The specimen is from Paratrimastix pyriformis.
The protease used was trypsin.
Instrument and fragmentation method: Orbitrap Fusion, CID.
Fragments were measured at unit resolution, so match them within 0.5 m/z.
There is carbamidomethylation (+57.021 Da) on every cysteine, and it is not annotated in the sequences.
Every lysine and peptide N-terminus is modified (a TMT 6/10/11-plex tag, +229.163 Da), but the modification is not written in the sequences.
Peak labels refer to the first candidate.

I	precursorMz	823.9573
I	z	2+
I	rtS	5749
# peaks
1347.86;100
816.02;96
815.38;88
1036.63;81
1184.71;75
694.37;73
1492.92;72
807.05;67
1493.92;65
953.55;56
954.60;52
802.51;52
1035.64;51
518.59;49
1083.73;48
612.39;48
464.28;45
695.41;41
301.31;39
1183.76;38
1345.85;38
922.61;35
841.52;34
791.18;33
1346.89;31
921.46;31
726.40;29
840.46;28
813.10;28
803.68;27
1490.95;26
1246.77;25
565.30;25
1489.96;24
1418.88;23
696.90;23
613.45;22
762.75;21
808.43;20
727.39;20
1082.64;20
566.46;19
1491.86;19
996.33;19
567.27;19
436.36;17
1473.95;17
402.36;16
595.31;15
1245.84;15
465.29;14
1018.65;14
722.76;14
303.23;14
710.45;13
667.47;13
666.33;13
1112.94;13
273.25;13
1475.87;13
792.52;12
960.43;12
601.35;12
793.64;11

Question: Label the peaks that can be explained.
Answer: {"303.23": "y2", "402.36": "y3", "612.39": "y5", "726.40": "y6", "840.46": "y7", "953.55": "y8", "1082.64": "y9", "1183.76": "y10", "301.31": "b1", "464.28": "b2", "565.30": "b3", "694.37": "b4", "921.46": "b6", "1035.64": "b7", "1245.84": "b9", "595.31": "y5-NH3", "1018.65": "b7-NH3", "273.25": "a1", "436.36": "a2", "666.33": "a4", "815.38": "p-H2O(2+)", "465.29": "b2 13C", "613.45": "y5 13C", "695.41": "b4 13C"}

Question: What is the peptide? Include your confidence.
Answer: AYTELNNPLVQR, probability 99%

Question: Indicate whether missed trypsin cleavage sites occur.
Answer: Missed sites: 0.